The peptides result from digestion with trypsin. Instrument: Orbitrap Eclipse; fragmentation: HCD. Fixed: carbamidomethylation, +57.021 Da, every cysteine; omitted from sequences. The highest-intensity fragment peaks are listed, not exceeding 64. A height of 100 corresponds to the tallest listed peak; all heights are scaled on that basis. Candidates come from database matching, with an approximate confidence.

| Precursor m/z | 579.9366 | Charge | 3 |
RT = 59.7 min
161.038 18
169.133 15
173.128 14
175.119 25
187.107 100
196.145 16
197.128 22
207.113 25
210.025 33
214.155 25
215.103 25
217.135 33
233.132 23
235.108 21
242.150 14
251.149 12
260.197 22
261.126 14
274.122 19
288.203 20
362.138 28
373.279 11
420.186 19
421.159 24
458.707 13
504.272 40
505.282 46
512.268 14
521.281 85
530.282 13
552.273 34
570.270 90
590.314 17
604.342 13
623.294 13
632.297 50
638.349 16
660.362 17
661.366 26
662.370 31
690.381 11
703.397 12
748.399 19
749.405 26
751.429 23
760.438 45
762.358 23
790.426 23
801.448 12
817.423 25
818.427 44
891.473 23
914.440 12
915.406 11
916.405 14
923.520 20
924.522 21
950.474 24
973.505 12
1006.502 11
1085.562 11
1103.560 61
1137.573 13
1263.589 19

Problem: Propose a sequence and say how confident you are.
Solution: {"DVM(ox)ICPDTSLEDAKK": "99%"}

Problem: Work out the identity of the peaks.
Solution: 590.314 -> y5+, 703.397 -> y6+, 790.426 -> y7+, 891.473 -> y8+, 1006.502 -> y9+, 1103.560 -> y10+, 1263.589 -> y11+, 632.297 -> y11++, 762.358 -> y13++, 215.103 -> b2+, 362.138 -> b3+, 623.294 -> y11-H2O++, 187.107 -> a2+, 421.159 -> int M(ox)IC

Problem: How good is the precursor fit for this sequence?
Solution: -4.7 ppm, based on a calculated m/z of 579.9393.

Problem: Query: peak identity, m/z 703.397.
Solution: mz=703.397; ion=y6+; description=the last 6 residues (LEDAKK), charge 1+

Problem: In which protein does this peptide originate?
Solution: protein deglycase (Park7, G3IEU2), residues 49 to 63.